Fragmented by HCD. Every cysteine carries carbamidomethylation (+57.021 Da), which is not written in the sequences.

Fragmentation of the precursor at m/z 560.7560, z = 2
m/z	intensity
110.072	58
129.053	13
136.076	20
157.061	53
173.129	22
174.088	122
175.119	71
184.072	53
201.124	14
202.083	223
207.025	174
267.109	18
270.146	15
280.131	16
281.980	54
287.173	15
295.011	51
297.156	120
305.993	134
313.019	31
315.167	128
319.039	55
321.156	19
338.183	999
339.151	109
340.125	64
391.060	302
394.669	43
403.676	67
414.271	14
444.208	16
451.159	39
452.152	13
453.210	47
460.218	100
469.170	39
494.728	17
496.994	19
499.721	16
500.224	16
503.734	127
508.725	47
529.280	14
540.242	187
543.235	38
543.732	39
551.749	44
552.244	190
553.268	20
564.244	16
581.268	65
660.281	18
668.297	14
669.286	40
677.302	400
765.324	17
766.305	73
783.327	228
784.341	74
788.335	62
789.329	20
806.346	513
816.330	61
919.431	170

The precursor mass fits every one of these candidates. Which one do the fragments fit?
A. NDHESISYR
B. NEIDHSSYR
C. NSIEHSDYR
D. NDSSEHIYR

Best fit: C

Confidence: 0.99
Matched peaks: 110.072 = imm. H, 136.076 = imm. Y, 173.129 = internal-SI-28, 174.088 = a2, 175.119 = y1, 184.072 = b2-18, 201.124 = internal-SI, 202.083 = b2, 267.109 = internal-EH, 287.173 = a3, 297.156 = b3-18, 315.167 = b3, 321.156 = y2-17, 338.183 = y2, 339.151 = y5(2+), 340.125 = internal-HSD, 394.669 = y6-18(2+), 403.676 = y6(2+), 444.208 = b4, 453.210 = y3, 460.218 = y7(2+), 469.170 = internal-EHSD, 494.728 = y8-18(2+), 503.734 = y8(2+), 540.242 = y4, 551.749 = parent-18(2+), 552.244 = parent-17(2+), 564.244 = b5-17, 581.268 = b5, 660.281 = y5-17, 668.297 = b6, 677.302 = y5, 765.324 = b7-18, 766.305 = b7-17, 783.327 = b7, 788.335 = y6-18, 806.346 = y6, 919.431 = y7